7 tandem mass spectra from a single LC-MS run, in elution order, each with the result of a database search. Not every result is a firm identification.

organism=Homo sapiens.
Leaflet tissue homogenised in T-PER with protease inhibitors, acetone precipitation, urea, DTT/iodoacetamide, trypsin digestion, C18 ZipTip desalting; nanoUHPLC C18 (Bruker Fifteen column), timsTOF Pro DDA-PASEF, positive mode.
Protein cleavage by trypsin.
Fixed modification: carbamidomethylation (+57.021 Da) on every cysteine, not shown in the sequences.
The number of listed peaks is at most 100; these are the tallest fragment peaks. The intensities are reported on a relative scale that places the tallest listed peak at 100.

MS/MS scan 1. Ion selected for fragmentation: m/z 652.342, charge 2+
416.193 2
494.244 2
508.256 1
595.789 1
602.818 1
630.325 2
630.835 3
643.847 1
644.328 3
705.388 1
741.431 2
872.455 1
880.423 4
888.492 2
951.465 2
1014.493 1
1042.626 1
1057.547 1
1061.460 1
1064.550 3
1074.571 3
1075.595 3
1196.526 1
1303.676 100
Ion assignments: y_7 at 888.49 | y_8 at 1074.57 | b_3 at 416.19 | y_8-NH3 at 1057.55 | prec at 1303.68
Candidate peptides:
#1 TQWIEVDTRR (tentative)

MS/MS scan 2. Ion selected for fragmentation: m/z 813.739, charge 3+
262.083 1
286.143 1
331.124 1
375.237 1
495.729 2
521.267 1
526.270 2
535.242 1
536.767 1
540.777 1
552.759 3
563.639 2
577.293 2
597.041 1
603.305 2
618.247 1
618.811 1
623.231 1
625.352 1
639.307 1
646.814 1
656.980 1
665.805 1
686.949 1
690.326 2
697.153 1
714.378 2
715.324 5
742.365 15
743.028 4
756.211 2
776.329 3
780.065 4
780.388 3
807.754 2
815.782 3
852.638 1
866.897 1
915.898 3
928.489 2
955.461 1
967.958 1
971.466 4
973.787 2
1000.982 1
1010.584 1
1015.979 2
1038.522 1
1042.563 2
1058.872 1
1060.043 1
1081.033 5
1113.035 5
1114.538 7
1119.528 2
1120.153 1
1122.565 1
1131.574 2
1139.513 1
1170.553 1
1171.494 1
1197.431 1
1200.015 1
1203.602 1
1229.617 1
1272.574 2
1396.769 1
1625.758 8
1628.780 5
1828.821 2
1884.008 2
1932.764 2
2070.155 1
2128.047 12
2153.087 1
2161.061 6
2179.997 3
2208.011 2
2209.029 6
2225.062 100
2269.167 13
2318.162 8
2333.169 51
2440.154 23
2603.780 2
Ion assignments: y_6 at 742.37 | y_8++ at 495.73 | y_9++ at 552.76 | y_11++ at 665.81 | y_12++ at 715.32 | y_15 at 1828.82 | y_16++ at 971.47 | y_17 at 2128.05 | y_18 at 2225.06 | y_18++ at 1113.04 | y_18-CH4SO at 2161.06 | y_18-NH3 at 2208.01 | y_18-CH4SO++ at 1081.03 | PWLE internal at 526.27
Candidate peptides:
#1 TIPWLENRVPENTM[Oxidation]HAMQQK (good)
Protein match: Alpha-actinin-1 (ACTN1, P12814); Location: 293-312; Species: Homo sapiens; Order not fixed by the main ion series: T1-I2, E6-R8, P10-E11, T13-M14, H15-K20

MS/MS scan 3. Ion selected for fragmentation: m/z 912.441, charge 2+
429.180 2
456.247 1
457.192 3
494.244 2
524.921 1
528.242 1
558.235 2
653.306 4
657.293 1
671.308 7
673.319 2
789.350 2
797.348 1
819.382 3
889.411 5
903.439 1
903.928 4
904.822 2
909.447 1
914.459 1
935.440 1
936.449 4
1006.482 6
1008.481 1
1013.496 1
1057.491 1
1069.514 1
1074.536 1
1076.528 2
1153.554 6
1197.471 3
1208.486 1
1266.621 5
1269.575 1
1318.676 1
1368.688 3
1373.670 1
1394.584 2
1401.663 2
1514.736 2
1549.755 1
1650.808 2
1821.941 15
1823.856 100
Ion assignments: y_8 at 935.44 | y_9 at 1006.48 | y_10 at 1153.55 | y_11 at 1266.62 | y_13 at 1514.74 | b_4 at 457.19 | b_5 at 558.24 | b_6 at 671.31 | b_8 at 889.41 | b_13 at 1401.66 | b_6-H2O at 653.31 | b_10-H2O at 1069.51 | b_12-NH3++ at 657.29 | prec-H2O++ at 903.44 | prec-NH3++ at 903.93 | prec at 1823.86
Candidate peptides:
#1 DGHFTLFAPTNEAFEK (good)
Protein match: Periostin (POSTN, Q15063); Location: 266-281; Species: Homo sapiens; Order not fixed by the main ion series: D1-H3, P9-A13, F14-K16

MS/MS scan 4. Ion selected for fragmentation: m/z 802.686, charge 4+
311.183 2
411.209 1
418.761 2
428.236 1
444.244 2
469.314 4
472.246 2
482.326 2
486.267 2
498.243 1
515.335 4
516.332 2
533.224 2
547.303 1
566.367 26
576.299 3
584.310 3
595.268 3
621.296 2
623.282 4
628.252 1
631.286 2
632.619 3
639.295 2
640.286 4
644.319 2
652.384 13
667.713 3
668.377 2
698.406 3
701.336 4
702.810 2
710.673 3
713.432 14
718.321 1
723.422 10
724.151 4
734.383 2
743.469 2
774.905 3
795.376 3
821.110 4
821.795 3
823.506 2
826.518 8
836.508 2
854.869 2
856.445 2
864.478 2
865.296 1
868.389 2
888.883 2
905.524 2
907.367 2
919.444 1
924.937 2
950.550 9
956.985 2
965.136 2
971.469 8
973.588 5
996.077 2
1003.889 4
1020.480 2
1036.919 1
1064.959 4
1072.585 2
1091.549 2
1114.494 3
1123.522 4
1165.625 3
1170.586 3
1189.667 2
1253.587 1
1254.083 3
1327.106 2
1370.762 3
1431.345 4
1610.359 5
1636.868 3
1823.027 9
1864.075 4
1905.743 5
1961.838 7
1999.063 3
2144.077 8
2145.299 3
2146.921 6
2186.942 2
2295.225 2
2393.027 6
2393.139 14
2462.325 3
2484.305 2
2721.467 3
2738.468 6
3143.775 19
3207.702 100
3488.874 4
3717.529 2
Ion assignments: y_4 at 515.34 | y_5 at 652.38 | y_6 at 723.42 | y_7 at 836.51 | y_7++ at 418.76 | y_8 at 950.55 | y_16 at 1864.08 | y_17+++ at 667.71 | y_21+++ at 821.11 | b_5 at 472.25 | b_13++ at 701.34 | y_13-NH3++ at 774.91 | a_5 at 444.24 | prec at 3207.70
Candidate peptides:
#1 LSDGVFKPDTFHGLKNLM[Oxidation]QLNLAHNILR (good)
Protein match: Prolargin (PRELP, P51888); Location: 207-234; Species: Homo sapiens; Order not fixed by the main ion series: L1-V5, F6-K7, P8-F11, L14-L20, N25-R28

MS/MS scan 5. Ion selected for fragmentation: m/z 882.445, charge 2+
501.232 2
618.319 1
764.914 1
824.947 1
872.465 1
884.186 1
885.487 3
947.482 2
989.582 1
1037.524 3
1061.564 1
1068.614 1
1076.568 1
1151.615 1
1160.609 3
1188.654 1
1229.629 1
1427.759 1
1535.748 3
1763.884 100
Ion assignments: y_6 at 618.32 | y_9 at 947.48 | y_11 at 1188.65 | y_14 at 1535.75 | y_15++ at 824.95 | prec at 1763.88
Candidate peptides:
#1 DLMTDLKSEISGDLAR (good)
Protein match: Annexin A6 (ANXA6, P08133); Location: 412-427; Species: Homo sapiens; Order not fixed by the main ion series: M3-D5, L6-K7, S8-I10, S11-R16

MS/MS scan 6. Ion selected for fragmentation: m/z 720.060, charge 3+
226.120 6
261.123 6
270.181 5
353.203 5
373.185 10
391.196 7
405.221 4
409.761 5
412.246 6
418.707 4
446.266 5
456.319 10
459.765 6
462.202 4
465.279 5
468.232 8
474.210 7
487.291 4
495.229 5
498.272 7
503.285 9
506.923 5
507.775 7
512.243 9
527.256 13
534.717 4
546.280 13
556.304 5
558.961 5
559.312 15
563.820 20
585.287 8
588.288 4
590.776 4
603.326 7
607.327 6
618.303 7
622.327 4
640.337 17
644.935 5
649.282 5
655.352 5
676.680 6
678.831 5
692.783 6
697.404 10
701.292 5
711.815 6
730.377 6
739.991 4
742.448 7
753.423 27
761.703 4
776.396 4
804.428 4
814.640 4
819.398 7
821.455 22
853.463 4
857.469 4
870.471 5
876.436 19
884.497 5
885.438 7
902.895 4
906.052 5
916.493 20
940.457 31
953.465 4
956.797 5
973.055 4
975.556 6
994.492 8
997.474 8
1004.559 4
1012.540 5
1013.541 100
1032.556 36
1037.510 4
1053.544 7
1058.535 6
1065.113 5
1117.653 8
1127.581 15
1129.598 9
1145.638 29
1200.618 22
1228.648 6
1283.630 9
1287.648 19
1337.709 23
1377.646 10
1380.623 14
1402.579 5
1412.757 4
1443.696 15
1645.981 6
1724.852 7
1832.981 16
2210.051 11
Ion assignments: y_5 at 527.26 | y_6 at 640.34 | y_7 at 753.42 | y_8 at 916.49 | y_9 at 1013.54 | y_10++ at 563.82 | y_12 at 1337.71 | b_7 at 821.46 | b_8++ at 459.77 | b_9 at 1032.56 | b_10 at 1145.64 | y_6-H2O at 622.33 | y_9-H2O++ at 498.27 | b_7-NH3 at 804.43 | b_9-H2O++ at 507.78 | a_9 at 1004.56 | LPYL internal at 487.29
Candidate peptides:
#1 FKLGLDFPNLPYLIDGAHK (good)
Order not fixed by the main ion series: F1-F7, D15-K19

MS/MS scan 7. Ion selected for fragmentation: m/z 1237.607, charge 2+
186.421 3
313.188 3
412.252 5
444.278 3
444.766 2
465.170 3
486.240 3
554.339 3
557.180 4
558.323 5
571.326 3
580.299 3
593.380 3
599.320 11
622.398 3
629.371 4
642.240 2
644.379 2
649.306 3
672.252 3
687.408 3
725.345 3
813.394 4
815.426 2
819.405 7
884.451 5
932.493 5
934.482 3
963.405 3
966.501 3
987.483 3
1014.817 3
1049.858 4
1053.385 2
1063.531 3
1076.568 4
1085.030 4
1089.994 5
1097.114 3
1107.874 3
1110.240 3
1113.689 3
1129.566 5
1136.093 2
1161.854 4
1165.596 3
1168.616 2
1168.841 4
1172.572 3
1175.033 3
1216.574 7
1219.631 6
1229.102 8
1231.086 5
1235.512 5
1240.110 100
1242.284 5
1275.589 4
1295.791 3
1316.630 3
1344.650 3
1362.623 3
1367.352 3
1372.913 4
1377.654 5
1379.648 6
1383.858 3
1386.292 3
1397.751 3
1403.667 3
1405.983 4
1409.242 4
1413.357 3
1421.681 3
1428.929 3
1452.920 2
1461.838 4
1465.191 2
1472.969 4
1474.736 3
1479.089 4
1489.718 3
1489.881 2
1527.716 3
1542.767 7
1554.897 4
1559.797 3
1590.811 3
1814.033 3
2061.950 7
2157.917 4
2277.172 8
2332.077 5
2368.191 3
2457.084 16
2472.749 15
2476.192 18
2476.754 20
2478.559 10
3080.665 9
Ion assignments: y_4 at 444.28 | y_5 at 558.32 | y_7 at 884.45 | y_10 at 1129.57 | y_11 at 1216.57 | y_12 at 1379.65 | b_4 at 486.24 | b_5 at 599.32 | b_7 at 819.41 | b_8 at 932.49 | b_13 at 1489.72 | y_12-NH3 at 1362.62 | a_5 at 571.33 | prec-NH3++ at 1229.10
Candidate peptides:
#1 GLEWIGYIYYSGSTYYNPSLK (good)
Order not fixed by the main ion series: G1-W4, G6-Y7, G12-S13, P18-K21